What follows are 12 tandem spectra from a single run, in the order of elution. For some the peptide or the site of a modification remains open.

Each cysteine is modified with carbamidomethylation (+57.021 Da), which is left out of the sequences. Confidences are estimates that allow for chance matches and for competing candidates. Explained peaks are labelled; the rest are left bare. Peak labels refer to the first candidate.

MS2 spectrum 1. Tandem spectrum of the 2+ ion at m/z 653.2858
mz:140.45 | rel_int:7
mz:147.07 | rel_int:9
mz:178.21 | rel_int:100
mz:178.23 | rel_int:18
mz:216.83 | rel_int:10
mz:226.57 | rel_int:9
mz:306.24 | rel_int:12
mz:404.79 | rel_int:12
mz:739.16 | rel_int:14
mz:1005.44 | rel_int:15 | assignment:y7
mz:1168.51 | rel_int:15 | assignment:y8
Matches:
  HYCDSEK(gg)PR (0.90)
Chemical formula: C53H80N18O19S
Explained intensity: 14%
Bond coverage: 2 of 8

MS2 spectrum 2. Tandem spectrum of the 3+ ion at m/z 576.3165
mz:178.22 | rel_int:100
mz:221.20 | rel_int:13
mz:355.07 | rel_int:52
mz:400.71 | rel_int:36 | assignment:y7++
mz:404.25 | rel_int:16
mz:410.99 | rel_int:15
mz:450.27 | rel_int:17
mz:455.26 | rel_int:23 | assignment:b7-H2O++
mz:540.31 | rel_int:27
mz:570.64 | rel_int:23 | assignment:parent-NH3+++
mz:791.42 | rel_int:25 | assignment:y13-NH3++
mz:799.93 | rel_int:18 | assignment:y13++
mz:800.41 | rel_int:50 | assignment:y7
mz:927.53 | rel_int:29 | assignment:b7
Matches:
  KLK(gg)EDKAPQVDVDK (0.30)
  KLKEDK(gg)APQVDVDK (0.25)
  K(gg)LKEDKAPQVDVDK (0.05)
Too few site-determining ions to place the modification firmly.

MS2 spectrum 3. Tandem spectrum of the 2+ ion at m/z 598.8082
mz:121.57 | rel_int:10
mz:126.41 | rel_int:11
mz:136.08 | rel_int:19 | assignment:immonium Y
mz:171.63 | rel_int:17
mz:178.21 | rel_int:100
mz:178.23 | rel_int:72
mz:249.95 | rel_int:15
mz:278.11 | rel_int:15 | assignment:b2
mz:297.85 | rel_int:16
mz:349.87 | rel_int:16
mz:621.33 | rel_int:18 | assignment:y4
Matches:
  YNANLTK(gg)MK (0.80)
  YNANLTKMK(gg) (0.05)
Too few site-determining ions to place the modification firmly.

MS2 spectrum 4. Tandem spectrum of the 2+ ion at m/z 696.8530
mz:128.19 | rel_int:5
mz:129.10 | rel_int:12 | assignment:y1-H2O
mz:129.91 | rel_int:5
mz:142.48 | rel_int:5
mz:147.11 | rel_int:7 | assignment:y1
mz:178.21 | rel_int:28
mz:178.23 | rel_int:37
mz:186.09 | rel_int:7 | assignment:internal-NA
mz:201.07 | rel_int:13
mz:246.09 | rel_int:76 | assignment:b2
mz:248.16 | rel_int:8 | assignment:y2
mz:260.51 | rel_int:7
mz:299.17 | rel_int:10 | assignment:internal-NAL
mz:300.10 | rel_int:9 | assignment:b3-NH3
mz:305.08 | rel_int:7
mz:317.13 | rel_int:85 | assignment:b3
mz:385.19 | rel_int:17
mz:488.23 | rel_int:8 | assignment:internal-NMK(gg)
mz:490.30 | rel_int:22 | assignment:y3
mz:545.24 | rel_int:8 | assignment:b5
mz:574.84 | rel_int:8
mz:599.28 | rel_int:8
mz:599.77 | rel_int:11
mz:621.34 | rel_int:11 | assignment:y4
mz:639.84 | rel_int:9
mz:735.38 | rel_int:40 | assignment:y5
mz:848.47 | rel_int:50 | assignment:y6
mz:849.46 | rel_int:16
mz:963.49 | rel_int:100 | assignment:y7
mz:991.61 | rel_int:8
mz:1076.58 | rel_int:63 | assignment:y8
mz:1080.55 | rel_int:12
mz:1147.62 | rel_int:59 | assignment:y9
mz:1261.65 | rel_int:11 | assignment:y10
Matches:
  MNALDLNMK(gg)TK (0.99)
Chemical formula: C57H101N17O19S2
Explained intensity: 75%
Bond coverage: 10 of 10

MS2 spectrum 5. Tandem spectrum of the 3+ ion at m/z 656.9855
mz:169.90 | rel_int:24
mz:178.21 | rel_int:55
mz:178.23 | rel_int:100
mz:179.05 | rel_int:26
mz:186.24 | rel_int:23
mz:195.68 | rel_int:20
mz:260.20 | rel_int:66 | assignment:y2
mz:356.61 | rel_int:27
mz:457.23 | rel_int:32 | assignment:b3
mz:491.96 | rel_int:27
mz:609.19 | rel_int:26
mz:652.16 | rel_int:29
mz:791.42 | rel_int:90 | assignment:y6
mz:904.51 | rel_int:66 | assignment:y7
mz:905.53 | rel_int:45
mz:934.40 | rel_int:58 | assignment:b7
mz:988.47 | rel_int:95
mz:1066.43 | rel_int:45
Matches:
  NWRPYCGMLSK(gg)SDIK (0.90)
Chemical formula: C85H133N25O25S2
Explained intensity: 37%
Bond coverage: 5 of 14

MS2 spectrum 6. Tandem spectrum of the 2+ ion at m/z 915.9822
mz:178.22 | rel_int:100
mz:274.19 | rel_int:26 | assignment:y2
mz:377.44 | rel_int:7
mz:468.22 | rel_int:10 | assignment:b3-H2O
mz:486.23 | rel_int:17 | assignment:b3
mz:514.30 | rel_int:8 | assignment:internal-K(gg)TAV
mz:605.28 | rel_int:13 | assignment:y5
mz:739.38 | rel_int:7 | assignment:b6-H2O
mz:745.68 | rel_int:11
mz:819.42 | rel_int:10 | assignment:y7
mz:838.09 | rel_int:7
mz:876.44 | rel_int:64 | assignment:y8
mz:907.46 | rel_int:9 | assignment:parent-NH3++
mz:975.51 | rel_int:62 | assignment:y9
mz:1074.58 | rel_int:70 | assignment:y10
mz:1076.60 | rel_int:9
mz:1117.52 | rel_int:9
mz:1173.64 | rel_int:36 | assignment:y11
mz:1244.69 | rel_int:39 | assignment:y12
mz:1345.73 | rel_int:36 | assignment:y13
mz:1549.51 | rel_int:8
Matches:
  ENK(gg)TAVVVGTITDDVR (0.99)
Chemical formula: C76H131N23O29
Explained intensity: 73%
Bond coverage: 9 of 15

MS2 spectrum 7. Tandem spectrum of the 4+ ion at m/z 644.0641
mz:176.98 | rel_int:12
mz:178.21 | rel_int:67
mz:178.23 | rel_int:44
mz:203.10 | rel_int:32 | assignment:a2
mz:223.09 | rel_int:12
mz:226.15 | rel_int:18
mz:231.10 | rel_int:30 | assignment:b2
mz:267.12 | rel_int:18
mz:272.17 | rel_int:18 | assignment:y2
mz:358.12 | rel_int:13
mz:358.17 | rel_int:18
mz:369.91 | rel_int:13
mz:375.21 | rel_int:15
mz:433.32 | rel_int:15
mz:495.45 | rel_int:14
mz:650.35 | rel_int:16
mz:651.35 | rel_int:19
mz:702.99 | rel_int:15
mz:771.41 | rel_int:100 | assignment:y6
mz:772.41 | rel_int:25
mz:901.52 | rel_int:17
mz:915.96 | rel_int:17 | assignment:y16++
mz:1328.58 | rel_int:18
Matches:
  TEYMAFPKPFESSSSIGAEK(gg)PR (0.60)

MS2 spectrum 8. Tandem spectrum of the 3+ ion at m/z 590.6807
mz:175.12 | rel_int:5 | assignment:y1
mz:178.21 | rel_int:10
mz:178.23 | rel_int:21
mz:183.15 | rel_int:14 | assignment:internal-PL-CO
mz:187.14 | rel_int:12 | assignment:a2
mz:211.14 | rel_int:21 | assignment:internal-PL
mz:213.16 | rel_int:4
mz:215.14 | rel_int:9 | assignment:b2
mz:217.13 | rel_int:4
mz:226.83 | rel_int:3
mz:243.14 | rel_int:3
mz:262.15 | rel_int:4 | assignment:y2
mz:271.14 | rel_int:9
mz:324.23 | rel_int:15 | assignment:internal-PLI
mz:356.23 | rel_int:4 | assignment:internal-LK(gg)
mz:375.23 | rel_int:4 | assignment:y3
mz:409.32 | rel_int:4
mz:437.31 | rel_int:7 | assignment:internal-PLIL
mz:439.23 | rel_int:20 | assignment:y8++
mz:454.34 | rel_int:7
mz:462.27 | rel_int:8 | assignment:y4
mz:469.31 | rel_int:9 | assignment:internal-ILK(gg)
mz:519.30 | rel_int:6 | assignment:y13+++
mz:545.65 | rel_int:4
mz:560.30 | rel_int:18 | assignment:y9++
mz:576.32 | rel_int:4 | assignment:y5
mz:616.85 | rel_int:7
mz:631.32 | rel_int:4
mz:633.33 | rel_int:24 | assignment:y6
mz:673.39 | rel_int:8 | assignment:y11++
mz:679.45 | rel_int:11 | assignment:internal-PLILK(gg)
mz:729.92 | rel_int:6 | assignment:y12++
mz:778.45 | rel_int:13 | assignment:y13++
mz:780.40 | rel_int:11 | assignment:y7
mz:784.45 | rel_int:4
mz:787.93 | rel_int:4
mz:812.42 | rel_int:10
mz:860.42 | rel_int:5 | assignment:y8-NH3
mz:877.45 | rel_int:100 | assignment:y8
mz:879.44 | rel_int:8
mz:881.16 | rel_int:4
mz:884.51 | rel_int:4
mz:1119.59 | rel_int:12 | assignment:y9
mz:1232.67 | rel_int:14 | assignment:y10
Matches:
  LTPLILK(gg)PFGNSISR (0.99)
Chemical formula: C81H136N22O22
Explained intensity: 76%
Bond coverage: 13 of 14

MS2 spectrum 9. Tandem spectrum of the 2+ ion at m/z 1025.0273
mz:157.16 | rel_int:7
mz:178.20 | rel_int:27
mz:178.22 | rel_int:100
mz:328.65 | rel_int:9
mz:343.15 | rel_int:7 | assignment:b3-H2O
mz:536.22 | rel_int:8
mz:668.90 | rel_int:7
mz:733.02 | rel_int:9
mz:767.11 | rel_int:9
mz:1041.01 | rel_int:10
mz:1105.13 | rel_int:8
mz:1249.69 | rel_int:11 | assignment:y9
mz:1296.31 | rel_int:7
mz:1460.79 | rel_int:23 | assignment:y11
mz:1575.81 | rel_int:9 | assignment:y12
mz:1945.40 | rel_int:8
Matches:
  VTCIDPNPNFEK(gg)FLIK (0.55)

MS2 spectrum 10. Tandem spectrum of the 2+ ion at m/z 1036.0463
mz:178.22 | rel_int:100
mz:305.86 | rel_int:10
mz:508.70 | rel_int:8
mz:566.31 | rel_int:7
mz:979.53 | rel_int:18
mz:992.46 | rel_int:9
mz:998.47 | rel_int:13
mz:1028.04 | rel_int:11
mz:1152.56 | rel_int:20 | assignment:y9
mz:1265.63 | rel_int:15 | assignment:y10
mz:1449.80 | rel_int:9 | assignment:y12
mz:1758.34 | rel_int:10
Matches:
  NPPLAEALLSGDLEK(gg)FSR (0.60)

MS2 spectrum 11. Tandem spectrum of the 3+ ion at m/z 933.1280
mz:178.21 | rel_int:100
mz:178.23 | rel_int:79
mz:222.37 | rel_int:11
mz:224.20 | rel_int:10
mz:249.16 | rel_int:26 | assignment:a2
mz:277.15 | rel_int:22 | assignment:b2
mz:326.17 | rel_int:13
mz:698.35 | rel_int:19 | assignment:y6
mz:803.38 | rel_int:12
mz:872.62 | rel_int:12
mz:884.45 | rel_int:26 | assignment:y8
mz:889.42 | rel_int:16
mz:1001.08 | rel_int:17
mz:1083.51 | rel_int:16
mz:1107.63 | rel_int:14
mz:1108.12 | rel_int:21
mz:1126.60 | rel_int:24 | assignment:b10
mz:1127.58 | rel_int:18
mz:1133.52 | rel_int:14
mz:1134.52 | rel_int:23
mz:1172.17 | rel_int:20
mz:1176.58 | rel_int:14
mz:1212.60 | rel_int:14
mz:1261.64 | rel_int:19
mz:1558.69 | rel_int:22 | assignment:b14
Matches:
  IYVASVHQDLSDDDIK(gg)SVFEAFGK (0.60)

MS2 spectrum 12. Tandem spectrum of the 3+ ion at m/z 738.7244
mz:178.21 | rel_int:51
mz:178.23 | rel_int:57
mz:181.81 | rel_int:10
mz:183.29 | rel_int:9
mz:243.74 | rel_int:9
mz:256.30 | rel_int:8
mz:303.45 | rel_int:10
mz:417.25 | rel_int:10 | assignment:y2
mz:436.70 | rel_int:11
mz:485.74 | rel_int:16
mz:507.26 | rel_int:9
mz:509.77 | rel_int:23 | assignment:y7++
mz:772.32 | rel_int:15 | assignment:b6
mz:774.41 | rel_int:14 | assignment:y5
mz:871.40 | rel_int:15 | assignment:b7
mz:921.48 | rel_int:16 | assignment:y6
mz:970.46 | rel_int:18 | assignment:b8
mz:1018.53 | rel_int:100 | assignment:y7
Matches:
  QQEWEAVVLIPFIDEK(gg)R (0.90)
Chemical formula: C101H156N26O30
Explained intensity: 53%
Bond coverage: 7 of 16

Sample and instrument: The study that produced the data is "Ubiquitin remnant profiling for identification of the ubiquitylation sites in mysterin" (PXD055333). Material from Homo sapiens was analysed. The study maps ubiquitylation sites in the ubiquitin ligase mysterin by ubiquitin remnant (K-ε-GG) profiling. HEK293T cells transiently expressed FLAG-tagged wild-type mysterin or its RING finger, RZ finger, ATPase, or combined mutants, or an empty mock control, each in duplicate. Experimental condition: strain: HEK293T; material: cells; genotype: mysterin RZ finger mutant (H4509A) overexpression; extract: K-ε-GG ubiquitin remnant peptide enrichment. Cleavage enzyme: trypsin. Acquisition details: instrument Orbitrap Fusion Lumos, fragmentation HCD.